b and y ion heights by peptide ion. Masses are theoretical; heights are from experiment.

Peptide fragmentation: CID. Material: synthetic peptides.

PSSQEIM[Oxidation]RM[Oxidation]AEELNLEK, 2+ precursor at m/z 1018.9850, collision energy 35
389.239:123 [y3]; 400.183:42 [b4]; 473.227:9 [b8++]; 473.248:9 [y8++]; 503.282:253 [y4];
529.225:78 [b5]; 582.263:141 [b10++]; 616.366:428 [y5]; 624.816:74 [y10++]; 642.309:82 [b6];
646.784:140 [b11++]; 698.334:33 [y11++]; 711.305:146 [b12++]; 745.409:485 [y6]; 767.847:312 [b13++];
789.345:124 [b7]; 819.397:90 [y13++]; 824.869:639 [b14++]; 874.452:107 [y7]; 881.411:747 [b15++];
883.427:101 [y14++]; 926.943:281 [y15++]; 945.489:1000 [y8]; 945.932:1000 [b16++]; 970.459:214 [y16++];
1092.481:140 [b9]; 1092.524:140 [y9]; 1163.518:153 [b10]; 1248.625:108 [y10]; 1292.561:364 [b11];
1395.661:44 [y11]; 1421.604:388 [b12]; 1508.745:57 [y12]; 1534.688:415 [b13]; 1637.787:25 [y13];
1648.731:205 [b14]; 1761.815:176 [b15]; 1765.846:5 [y14]; 1852.878:4 [y15]; 1890.857:60 [b16]

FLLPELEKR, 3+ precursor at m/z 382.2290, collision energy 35
152.111:4 [y2++]; 175.119:38 [y1]; 216.632:6 [y3++]; 261.160:1000 [b2]; 273.174:136 [y4++];
303.214:62 [y2]; 374.244:16 [b3]; 432.257:44 [y3]; 471.297:7 [b4]; 485.784:3 [b8++];
499.306:736 [y8++]; 545.341:127 [y4]; 600.339:24 [b5]; 674.383:63 [y5]; 713.423:2 [b6];
771.436:38 [y6]; 842.466:2 [b7]

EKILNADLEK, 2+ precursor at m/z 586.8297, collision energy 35
258.145:122 [b2]; 276.155:37 [y2]; 288.155:1 [y5++]; 335.200:102 [b6++]; 345.177:1 [y6++];
371.229:305 [b3]; 389.239:295 [y3]; 392.714:2 [b7++]; 401.719:1 [y7++]; 449.256:3 [b8++];
458.261:15 [y8++]; 484.313:89 [b4]; 504.266:165 [y4]; 513.777:17 [b9++]; 522.308:292 [y9++];
575.304:219 [y5]; 598.356:6 [b5]; 669.393:21 [b6]; 689.346:643 [y6]; 784.420:201 [b7];
802.430:1000 [y7]; 897.504:36 [b8]; 915.515:980 [y8]; 1026.547:101 [b9]; 1043.609:5 [y9]

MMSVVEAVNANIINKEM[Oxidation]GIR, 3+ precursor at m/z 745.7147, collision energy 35
263.088:56 [b2]; 288.203:1 [y2]; 311.155:1 [y5++]; 345.224:3 [y3]; 350.120:24 [b3];
375.202:4 [y6++]; 432.224:22 [y7++]; 449.189:19 [b4]; 488.766:7 [y8++]; 492.260:6 [y4];
545.308:6 [y9++]; 548.257:21 [b5]; 602.329:14 [y10++]; 621.302:9 [y5]; 637.848:22 [y11++];
677.300:13 [b6]; 694.869:79 [y12++]; 779.922:153 [y14++]; 807.921:3 [b15++]; 844.443:444 [y15++];
847.405:12 [b8]; 863.440:13 [y7]; 893.978:598 [y16++]; 943.512:129 [y17++]; 945.960:9 [b17++];
961.448:7 [b9]; 974.470:5 [b18++]; 976.524:7 [y8]; 987.028:1000 [y18++]; 1031.012:3 [b19++];
1032.485:6 [b10]; 1089.609:2 [y9]; 1146.528:1 [b11]; 1259.612:2 [b12]; 1274.688:1 [y11];
1372.696:1 [b13]; 1388.731:1 [y12]; 1486.739:1 [b14]; 1487.800:1 [y13]

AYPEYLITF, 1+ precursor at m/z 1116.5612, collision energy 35
332.160:5 [b3]; 380.218:15 [y3]; 461.203:43 [b4]; 493.302:6 [y4]; 624.266:115 [b5];
656.365:28 [y5]; 737.350:447 [b6]; 785.408:7 [y6]; 850.435:1000 [b7]; 882.461:474 [y7];
951.482:964 [b8]; 1045.524:22 [y8]

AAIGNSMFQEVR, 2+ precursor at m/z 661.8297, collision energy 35
256.166:58 [b3]; 274.187:110 [y2]; 313.187:52 [b4]; 403.230:180 [y3]; 405.202:1 [y6++];
427.230:59 [b5]; 448.718:2 [y7++]; 505.740:21 [y8++]; 514.262:67 [b6]; 531.289:258 [y4];
534.251:63 [y9++]; 590.793:1000 [y10++]; 626.311:45 [y11++]; 645.302:58 [b7]; 678.357:419 [y5];
792.371:57 [b8]; 809.397:302 [y6]; 896.429:307 [y7]; 920.429:81 [b9]; 1010.472:222 [y8];
1049.472:115 [b10]; 1067.494:552 [y9]; 1148.541:166 [b11]; 1180.578:33 [y10]; 1251.615:2 [y11]

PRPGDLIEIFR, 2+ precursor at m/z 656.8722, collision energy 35
254.161:313 [b2]; 262.135:14 [b5++]; 318.677:3 [b6++]; 322.187:20 [y2]; 339.203:2 [y5++];
351.214:5 [b3]; 375.219:11 [b7++]; 408.235:8 [b4]; 435.271:281 [y3]; 439.740:43 [b8++];
453.258:1 [y7++]; 496.282:30 [b9++]; 523.262:776 [b5]; 530.295:48 [y9++]; 564.314:45 [y4];
569.816:13 [b10++]; 608.346:76 [y10++]; 636.346:62 [b6]; 677.398:42 [y5]; 749.430:45 [b7];
790.482:932 [y6]; 878.473:351 [b8]; 905.509:32 [y7]; 962.531:26 [y8]; 991.557:107 [b9];
1059.583:1000 [y9]; 1138.625:126 [b10]

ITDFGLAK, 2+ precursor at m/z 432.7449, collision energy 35
147.113:8 [y1]; 215.139:311 [b2]; 218.150:11 [y2]; 268.166:17 [y5++]; 325.679:7 [y6++];
330.166:26 [b3]; 331.234:4 [y3]; 376.203:19 [y7++]; 388.255:34 [y4]; 477.234:8 [b4];
534.256:3 [b5]; 535.324:74 [y5]; 647.340:15 [b6]; 650.351:1000 [y6]; 718.377:15 [b7];
751.398:402 [y7]

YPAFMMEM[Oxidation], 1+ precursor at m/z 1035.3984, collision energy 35
295.096:11 [y2]; 332.160:26 [b3]; 426.136:87 [y3]; 479.229:93 [b4]; 557.177:125 [y4];
610.269:391 [b5]; 704.245:182 [y5]; 741.310:565 [b6]; 775.282:47 [y6]; 870.352:1000 [b7];
872.335:129 [y7]

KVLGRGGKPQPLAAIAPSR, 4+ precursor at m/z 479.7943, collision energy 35
171.131:8 [b3++]; 175.119:37 [y1]; 180.106:59 [y3++]; 185.464:33 [b5+++]; 215.624:54 [y4++];
228.171:12 [b2]; 262.151:30 [y2]; 272.166:47 [y5++]; 298.527:13 [b9+++]; 306.203:6 [b6++];
307.685:16 [y6++]; 334.714:48 [b7++]; 341.214:26 [b10+++]; 341.255:26 [b3]; 343.203:156 [y7++];
359.204:528 [y3]; 373.565:104 [b11+++]; 398.276:25 [b4]; 399.745:339 [y8++]; 411.259:581 [b12+++];
430.241:522 [y4]; 434.938:148 [b13+++]; 447.288:94 [b9++]; 448.272:101 [y9++]; 454.933:36 [y14+++];
458.617:604 [b14+++]; 496.312:302 [b15+++]; 506.967:16 [y15+++]; 511.317:106 [b10++]; 512.301:51 [y10++];
519.991:196 [b16+++]; 543.325:229 [y5]; 554.377:32 [b5]; 559.843:1000 [b11++]; 563.669:190 [y17+++];
581.353:40 [b18+++]; 596.692:651 [y18+++]; 614.362:228 [y6]; 616.385:262 [b12++]; 651.904:80 [b13++];
653.385:44 [y13++]; 668.420:30 [b7]; 681.896:16 [y14++]; 685.399:479 [y7]; 687.422:512 [b14++];
743.964:237 [b15++]; 759.947:3 [y15++]; 779.483:63 [b16++]; 788.458:2 [y16++]; 796.515:8 [b8];
798.483:53 [y8]; 871.525:2 [b18++]; 893.568:10 [b9]; 894.534:2 [y18++]; 895.536:16 [y9];
1021.627:4 [b10]; 1023.595:2 [y10]; 1120.647:1 [y11]

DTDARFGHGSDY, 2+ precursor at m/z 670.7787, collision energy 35
217.082:9 [b2]; 297.108:56 [y2]; 318.125:1 [y6++]; 332.109:20 [b3]; 353.661:1 [b6++];
382.172:1 [b7++]; 384.140:7 [y3]; 403.146:9 [b4]; 441.162:36 [y4]; 450.702:78 [b8++];
479.212:98 [b9++]; 505.228:366 [y9++]; 522.728:237 [b10++]; 559.247:115 [b5]; 562.741:102 [y10++];
578.221:79 [y5]; 580.242:1000 [b11++]; 613.265:269 [y11++]; 635.242:48 [y6]; 706.315:62 [b6];
763.337:99 [b7]; 782.310:94 [y7]; 900.396:228 [b8]; 938.411:43 [y8]; 957.417:50 [b9];
1009.449:35 [y9]; 1044.449:10 [b10]; 1124.476:33 [y10]; 1159.476:5 [b11]